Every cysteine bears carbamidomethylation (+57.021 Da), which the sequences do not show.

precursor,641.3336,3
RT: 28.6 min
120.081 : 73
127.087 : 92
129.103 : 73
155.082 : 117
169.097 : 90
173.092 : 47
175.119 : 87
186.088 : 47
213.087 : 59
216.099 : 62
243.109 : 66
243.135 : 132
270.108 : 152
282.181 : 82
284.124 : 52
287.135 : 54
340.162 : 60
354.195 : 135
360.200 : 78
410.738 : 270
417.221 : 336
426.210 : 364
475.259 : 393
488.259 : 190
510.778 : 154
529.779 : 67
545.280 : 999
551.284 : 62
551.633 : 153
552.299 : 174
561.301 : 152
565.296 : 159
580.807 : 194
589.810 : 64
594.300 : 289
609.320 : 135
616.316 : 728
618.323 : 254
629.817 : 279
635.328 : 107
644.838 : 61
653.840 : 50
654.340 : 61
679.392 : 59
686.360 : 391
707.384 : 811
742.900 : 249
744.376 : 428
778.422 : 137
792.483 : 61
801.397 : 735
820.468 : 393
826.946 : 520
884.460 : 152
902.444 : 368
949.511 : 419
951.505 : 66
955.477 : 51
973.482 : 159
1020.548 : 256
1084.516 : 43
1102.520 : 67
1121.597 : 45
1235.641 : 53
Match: RGPDPALLEATGGAAGAGGAGR
Chance of being right: 99%
Modifications: none; Chemical formula: C79H132N28O28; Precursor error: +1.2 ppm; Cleavages seen: 15 of 21; Neutral mass: 1920.979 Da
Assigned peaks: int(GP-28) = 127.087 | int(GP) = 155.082 | int(PA) = 169.097 | int(AT) = 173.092 | y1 = 175.119 | int(GGA) = 186.088 | int(PD) = 213.087 | int(TGG) = 216.099 | int(GAGG) = 243.109 | int(LE) = 243.135 | int(GPD) = 270.108 | int(PAL) = 282.181 | int(DPA) = 284.124 | int(ATGG) = 287.135 | b7^2+ = 354.195 | y4 = 360.200 | b8^2+ = 410.738 | y5 = 417.221 | b4 = 426.210 | b9^2+ = 475.259 | y6 = 488.259 | b10^2+ = 510.778 | y7 = 545.280 | b11-18^2+ = 552.299 | b11^2+ = 561.301 | b12-18^2+ = 580.807 | b12^2+ = 589.810 | b6 = 594.300 | b13-18^2+ = 609.320 | y8 = 616.316 | b13^2+ = 618.323 | precursor-18^3+ = 635.328 | b14-18^2+ = 644.838 | b14^2+ = 653.840 | b14^2+ isotope = 654.340 | a7 = 679.392 | b7 = 707.384 | y10 = 744.376 | y11 = 801.397 | b8 = 820.468 | y12 = 902.444 | b9 = 949.511 | y13-18 = 955.477 | y13 = 973.482 | b10 = 1020.548 | y14-18 = 1084.516 | y14 = 1102.520 | b11 = 1121.597 | b13 = 1235.641

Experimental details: Organism(s): Homo sapiens. Fragmentation = HCD.